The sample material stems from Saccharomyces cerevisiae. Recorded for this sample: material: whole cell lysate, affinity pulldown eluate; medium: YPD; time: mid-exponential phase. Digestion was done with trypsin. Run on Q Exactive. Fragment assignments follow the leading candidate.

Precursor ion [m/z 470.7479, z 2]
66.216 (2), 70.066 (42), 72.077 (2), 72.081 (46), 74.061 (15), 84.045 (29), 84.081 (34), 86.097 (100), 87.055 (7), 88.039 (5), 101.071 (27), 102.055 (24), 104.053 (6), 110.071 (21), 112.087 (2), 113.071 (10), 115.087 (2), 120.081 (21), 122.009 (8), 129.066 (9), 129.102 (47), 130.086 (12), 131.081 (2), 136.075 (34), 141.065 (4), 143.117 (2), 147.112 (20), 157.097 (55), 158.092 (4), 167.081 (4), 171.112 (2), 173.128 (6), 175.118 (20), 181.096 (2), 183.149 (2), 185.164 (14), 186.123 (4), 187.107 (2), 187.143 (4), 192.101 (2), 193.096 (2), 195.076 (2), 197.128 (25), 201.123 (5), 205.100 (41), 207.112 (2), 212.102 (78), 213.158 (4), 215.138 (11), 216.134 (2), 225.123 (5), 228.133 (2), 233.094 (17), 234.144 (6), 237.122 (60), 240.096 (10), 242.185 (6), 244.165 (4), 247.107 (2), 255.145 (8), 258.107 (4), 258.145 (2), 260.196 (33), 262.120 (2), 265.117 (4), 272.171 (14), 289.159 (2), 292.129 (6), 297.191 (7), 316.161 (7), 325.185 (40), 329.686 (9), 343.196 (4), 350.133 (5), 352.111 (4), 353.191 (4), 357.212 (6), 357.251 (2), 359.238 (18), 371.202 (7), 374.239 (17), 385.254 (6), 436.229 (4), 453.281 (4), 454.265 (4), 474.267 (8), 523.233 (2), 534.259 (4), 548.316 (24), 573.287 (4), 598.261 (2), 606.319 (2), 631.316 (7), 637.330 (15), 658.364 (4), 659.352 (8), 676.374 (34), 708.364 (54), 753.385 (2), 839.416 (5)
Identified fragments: 70.066 [P immonium], 74.061 [a1], 84.045 [Q-NH3 immonium], 86.097 [L/I immonium], 101.071 [Q immonium], 112.087 [R-NH3 immonium], 136.075 [Y immonium], 158.092 [y1-NH3], 175.118 [y1], 237.122 [a2], 247.107 [b2-H2O], 255.145 [y2-NH3], 265.117 [b2], 272.171 [y2], 385.254 [y3], 548.316 [y4], 659.352 [y5-NH3], 676.374 [y5]
Putative IDs: {"TYQYLPR": 0.99}
Formula: C44H65N11O12
Monoisotopic mass: 939.4814 Da
Precursor mass error: -0.2 ppm
Matched intensity: 32%
Species: Saccharomyces cerevisiae
Residues whose order the peaks leave open: T1-Y2
Probable co-eluting peptide: TMAYDLAR [z=2] - 233.094 [b2], 359.238 [y3], 474.267 [y4], 637.330 [y5], 708.364 [y6]